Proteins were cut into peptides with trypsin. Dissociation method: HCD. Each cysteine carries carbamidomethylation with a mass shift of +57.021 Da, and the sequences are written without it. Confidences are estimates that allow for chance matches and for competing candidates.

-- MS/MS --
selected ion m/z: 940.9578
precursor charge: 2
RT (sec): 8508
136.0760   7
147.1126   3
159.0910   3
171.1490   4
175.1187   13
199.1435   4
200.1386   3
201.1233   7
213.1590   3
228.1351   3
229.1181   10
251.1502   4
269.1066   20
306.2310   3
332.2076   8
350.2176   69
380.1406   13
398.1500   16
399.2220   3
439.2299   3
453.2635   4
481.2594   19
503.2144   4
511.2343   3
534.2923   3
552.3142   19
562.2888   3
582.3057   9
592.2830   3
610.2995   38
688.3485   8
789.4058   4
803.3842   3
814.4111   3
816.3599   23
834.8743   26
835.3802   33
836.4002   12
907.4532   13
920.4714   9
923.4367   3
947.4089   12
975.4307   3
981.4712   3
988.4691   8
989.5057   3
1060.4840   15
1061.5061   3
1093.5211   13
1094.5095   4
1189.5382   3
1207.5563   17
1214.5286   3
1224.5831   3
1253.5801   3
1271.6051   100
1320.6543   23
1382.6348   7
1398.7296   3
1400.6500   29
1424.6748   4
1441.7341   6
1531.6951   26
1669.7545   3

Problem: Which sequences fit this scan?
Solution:
1) VLHMEPWSSFDIYTR (prob. 99%)

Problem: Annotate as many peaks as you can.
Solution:
mz,ion
1271.61,y10
350.22,b3
610.30,b5
835.38,y13 2+ isotope
1400.65,y11
1531.70,y12
834.87,y13 2+
269.11,internal HM
481.26,b4
552.31,y4
398.15,internal HME
175.12,y1
380.14,internal HME-H2O
229.12,internal DI
582.31,a5
332.21,b3-H2O
988.47,y8
136.08,Y immonium
201.12,internal DI-CO
1382.63,y11-H2O
251.15,internal LH
453.26,a4
1424.67,b12-H2O
439.23,y3
511.23,internal LHME
1253.58,y10-H2O
814.41,y6
592.28,b5-H2O
159.09,W immonium
213.16,b2
803.38,b13 2+

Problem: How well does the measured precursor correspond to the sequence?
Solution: m/z calculated: 940.9536. Resulting error: +4.4 ppm.

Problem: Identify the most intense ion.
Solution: Peak m/z 1271.6051 -> y10: the last 10 residues (PWSSFDIYTR), charge 1+.

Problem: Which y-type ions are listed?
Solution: y1, y3, y4, y6, y8, y10, y11, y12 and y13.